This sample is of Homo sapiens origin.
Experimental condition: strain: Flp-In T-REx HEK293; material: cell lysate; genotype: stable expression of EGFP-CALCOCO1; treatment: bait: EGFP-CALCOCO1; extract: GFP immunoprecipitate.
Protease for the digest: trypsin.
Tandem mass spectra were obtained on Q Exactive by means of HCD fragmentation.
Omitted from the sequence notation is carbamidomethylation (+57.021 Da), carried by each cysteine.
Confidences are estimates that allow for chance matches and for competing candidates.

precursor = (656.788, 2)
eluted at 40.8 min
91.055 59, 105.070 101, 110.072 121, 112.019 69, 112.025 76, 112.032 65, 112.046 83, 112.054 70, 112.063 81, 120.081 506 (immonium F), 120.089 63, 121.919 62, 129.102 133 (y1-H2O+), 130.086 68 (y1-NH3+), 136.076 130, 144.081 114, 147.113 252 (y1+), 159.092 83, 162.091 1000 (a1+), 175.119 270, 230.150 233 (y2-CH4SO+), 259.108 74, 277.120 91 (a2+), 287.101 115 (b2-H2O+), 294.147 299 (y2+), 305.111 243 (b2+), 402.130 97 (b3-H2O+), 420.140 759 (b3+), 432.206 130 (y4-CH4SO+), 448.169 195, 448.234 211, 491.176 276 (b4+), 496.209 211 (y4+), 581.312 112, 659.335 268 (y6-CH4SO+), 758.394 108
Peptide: [Acetyl]-FDDAVVQSDM[Oxidation]K
Assignment confidence: 90%
Chemical formula: C55H85N13O22S
Calculated mass: 1311.5653 Da
Intensity explained: 69%
Bonds covered: 6 of 10
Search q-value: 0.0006
Neutral mass: 1311.561 Da